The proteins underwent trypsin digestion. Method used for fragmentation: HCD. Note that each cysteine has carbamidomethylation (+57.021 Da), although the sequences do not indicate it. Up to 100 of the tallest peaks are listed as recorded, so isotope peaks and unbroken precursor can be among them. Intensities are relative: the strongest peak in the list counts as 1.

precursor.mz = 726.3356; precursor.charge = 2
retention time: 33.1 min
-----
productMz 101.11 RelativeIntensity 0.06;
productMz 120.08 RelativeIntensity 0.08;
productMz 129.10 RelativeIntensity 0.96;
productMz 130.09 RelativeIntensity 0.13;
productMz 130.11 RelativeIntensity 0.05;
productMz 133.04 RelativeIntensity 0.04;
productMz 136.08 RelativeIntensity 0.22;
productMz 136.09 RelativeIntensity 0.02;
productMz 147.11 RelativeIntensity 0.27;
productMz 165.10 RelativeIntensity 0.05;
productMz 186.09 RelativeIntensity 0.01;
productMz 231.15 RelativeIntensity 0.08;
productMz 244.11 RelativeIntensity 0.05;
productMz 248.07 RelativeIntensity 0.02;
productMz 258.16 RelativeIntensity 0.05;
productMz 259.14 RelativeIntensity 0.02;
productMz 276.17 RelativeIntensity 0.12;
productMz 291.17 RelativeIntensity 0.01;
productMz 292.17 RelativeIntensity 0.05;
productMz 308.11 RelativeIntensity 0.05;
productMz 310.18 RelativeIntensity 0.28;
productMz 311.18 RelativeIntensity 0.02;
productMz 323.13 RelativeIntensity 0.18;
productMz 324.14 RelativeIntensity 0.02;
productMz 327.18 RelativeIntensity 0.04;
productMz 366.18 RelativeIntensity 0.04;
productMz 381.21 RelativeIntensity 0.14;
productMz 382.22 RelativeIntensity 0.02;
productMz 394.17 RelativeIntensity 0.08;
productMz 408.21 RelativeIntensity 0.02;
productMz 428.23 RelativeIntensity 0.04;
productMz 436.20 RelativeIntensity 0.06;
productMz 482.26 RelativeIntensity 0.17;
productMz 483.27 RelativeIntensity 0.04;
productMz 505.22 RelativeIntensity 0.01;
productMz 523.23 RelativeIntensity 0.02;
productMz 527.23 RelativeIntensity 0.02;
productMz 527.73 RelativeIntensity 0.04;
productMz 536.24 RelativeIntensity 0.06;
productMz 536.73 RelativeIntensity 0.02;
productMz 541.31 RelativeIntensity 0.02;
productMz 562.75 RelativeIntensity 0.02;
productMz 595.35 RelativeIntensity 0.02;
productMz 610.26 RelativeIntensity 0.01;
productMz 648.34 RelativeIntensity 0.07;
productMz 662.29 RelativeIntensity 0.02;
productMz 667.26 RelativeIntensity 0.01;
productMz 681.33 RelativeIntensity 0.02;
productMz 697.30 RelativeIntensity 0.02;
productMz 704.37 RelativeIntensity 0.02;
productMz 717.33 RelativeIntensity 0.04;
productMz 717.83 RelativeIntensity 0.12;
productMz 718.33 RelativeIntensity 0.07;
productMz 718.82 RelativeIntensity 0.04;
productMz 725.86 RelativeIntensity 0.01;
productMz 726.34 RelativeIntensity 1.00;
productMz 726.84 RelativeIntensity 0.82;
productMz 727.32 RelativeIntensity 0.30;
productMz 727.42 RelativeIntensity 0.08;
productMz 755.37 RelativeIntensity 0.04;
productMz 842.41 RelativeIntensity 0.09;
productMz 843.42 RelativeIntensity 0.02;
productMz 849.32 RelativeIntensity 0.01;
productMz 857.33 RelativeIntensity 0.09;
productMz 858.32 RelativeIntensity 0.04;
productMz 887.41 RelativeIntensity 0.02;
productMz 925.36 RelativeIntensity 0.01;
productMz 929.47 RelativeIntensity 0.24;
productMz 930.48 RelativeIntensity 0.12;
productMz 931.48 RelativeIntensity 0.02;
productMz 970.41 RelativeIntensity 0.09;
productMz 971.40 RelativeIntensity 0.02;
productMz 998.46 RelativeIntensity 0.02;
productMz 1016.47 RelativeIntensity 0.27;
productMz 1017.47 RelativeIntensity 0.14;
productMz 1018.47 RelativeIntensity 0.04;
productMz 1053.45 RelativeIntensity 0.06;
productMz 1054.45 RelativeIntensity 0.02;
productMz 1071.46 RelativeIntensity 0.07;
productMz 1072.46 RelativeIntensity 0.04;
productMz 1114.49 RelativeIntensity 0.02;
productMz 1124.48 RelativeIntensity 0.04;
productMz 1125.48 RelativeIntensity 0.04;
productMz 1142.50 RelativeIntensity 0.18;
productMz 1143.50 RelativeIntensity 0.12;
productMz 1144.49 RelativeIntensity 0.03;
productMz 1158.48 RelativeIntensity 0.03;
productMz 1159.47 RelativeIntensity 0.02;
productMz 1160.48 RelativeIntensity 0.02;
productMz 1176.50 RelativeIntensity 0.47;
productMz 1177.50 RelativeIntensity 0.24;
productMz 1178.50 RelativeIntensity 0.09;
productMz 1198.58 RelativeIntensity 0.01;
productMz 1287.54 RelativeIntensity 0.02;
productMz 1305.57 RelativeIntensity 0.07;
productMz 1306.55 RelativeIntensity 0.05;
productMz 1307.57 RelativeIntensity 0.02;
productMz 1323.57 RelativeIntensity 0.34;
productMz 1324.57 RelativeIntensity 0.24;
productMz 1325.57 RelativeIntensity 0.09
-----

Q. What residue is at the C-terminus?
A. Lysine, symbol K.

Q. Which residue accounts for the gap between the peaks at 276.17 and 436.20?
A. Peak-to-peak difference 160.03; matches cysteine (C) with carbamidomethylation, residue mass 160.03.

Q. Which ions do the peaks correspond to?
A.
147.11 → y1 +K
310.18 → y2 +Y
381.21 → y3 +A
482.26 → y4 +T
595.35 → y5 +I
755.37 → y6 +C
842.41 → y7 +S
1016.47 → y9 +SS
1176.50 → y10 +C
1323.57 → y11 +F
662.29 → y11^2
276.17 → b2 +KF
436.20 → b3 +C
523.23 → b4 +S
610.26 → b5 +S
697.30 → b6 +S
857.33 → b7 +C
970.41 → b8 +I
1071.46 → b9 +T
536.24 → b9^2
1142.50 → b10 +A
1305.57 → b11 +Y
129.10 → y1-H2O
130.09 → y1-NH3
292.17 → y2-H2O
998.46 → y9-H2O
1158.48 → y10-H2O
1159.47 → y10-NH3
1306.55 → y11-NH3
258.16 → b2-H2O
259.14 → b2-NH3
505.22 → b4-H2O
1053.45 → b9-H2O
527.23 → b9-H2O^2
527.73 → b9-NH3^2
1124.48 → b10-H2O
562.75 → b10-H2O^2
1287.54 → b11-H2O
101.11 → a1
408.21 → a3
717.33 → p-H2O^2
717.83 → p-NH3^2
726.34 → p^2
248.07 → CS internal
308.11 → FC internal
120.08 → F immonium
133.04 → C(cam) immonium
136.08 → Y immonium
130.11 → y1-H2O+i
311.18 → y2+i
382.22 → y3+i
483.27 → y4+i
718.33 → p-NH3^2+i
718.82 → p-NH3^2+2i
726.84 → p^2+i
843.42 → y7+i
1017.47 → y9+i
1054.45 → b9-H2O+i
1072.46 → b9+i
1143.50 → b10+i
1144.49 → b10+2i
1177.50 → y10+i
1178.50 → y10+2i
1324.57 → y11+i
1325.57 → y11+2i

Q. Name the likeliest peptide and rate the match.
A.
* KFCSSSCITAYK (prob. 99%)

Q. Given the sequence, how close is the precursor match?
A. The theoretical value, m/z 726.3365, yields a relative error of -1.3 ppm.